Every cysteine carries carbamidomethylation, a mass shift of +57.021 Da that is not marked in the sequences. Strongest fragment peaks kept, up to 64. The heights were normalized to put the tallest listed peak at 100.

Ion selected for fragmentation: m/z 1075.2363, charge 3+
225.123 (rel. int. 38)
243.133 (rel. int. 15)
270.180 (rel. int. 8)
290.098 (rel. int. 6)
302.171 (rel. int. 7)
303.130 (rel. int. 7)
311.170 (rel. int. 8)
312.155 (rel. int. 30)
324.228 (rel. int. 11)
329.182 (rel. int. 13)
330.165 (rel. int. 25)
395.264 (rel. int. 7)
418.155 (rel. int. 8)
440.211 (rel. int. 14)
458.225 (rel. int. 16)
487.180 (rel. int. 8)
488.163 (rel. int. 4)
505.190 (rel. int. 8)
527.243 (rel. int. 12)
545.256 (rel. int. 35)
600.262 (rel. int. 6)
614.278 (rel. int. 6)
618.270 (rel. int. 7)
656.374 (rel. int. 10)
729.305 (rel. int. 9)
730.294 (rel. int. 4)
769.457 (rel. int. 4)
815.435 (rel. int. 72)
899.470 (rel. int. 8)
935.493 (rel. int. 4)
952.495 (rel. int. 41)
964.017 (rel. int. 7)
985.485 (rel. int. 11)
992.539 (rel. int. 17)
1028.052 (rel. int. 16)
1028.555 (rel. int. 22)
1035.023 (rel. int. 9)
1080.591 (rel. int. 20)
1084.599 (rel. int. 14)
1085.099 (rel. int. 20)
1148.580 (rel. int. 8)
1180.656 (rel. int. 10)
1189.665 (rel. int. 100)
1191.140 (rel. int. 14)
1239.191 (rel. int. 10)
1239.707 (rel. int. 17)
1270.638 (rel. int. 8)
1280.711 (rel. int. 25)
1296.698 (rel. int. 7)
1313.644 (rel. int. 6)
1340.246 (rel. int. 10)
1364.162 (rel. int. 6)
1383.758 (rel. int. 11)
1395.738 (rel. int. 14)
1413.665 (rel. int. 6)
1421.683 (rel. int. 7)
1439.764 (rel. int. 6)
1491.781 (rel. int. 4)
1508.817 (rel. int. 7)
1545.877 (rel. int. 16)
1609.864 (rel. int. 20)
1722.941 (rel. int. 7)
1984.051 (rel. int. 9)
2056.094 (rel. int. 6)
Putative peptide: (+42.01)-SLSQSSDVPILAGGFITLDTVKHPTNTINR [high]
Theoretical neutral mass: 3222.6885 Da
Error: -0.4 ppm
Intensity explained: 80%
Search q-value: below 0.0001
Observed mass: 3222.687 Da
Annotated peaks: 1189.665 (y22²⁺); 815.435 (y7); 952.495 (y8); 225.123 (b2-H2O); 545.256 (b5); 312.155 (b3-H2O); 1280.711 (y11); 330.165 (b3); 1028.555 (y19²⁺ 13C); 1085.099 (y20²⁺ 13C); 1609.864 (y14); 1080.591 (y9); 992.539 (y18²⁺); 458.225 (b4); 1028.052 (y19²⁺); 243.133 (b2); 1084.599 (y20²⁺); 440.211 (b4-H2O); 1395.738 (y12); 329.182 (int LSQ); 527.243 (b5-H2O); 1383.758 (y26²⁺); 324.228 (int PIL); 1180.656 (y22-H2O²⁺); 1340.246 (y25²⁺); 1239.191 (y23²⁺); 1984.051 (y18); 729.305 (b7-H2O); 418.155 (int QSSD); 311.170 (int LSQ-H2O); 303.130 (int SQS); 1722.941 (y15); 395.264 (int PILA); 1508.817 (y13); 1296.698 (y24²⁺); 302.171 (a3); 964.017 (y17²⁺); 290.098 (int SSD); 614.278 (b6-H2O); 1491.781 (y13-NH3); 730.294 (b7-NH3)

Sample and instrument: Biological source: Phaeodactylum tricornutum. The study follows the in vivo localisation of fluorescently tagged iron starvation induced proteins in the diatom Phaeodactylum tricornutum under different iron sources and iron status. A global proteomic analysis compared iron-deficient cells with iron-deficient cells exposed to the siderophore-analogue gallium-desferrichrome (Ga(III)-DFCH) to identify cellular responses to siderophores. Sample conditions: material: cells. The enzyme used for digestion was trypsin. The spectra were recorded on Q Exactive Plus.